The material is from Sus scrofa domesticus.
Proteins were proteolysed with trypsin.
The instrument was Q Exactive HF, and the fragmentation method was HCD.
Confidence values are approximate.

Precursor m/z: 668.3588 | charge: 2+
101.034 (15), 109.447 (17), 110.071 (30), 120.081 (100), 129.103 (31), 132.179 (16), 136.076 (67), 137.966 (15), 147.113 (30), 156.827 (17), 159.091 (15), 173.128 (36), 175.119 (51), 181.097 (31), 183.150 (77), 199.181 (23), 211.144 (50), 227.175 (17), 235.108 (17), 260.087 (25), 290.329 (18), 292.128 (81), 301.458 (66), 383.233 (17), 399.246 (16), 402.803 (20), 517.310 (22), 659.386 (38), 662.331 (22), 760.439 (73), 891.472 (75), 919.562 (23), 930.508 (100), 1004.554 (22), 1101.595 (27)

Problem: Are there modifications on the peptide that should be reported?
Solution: No, none.

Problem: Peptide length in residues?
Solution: 13 residues.

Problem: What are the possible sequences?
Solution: FSPLMTAAALGTR (prob. 0.99)

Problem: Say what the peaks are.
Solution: imm F (120.081) | y9+ (891.472) | y8+ (760.439) | y1+ (175.119) | y7+ (659.386) | y11+ (1101.595) | y5+ (517.310) | y10+ (1004.554) | b2+ (235.108)

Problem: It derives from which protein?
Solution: Pyridoxal-dependent decarboxylase domain-containing protein 1 (A0A8D1W975), residues 537 to 549; number of other genes with the same peptide: 39.

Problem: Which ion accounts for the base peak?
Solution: m/z 120.081 = imm F; the immonium ion of phenylalanine.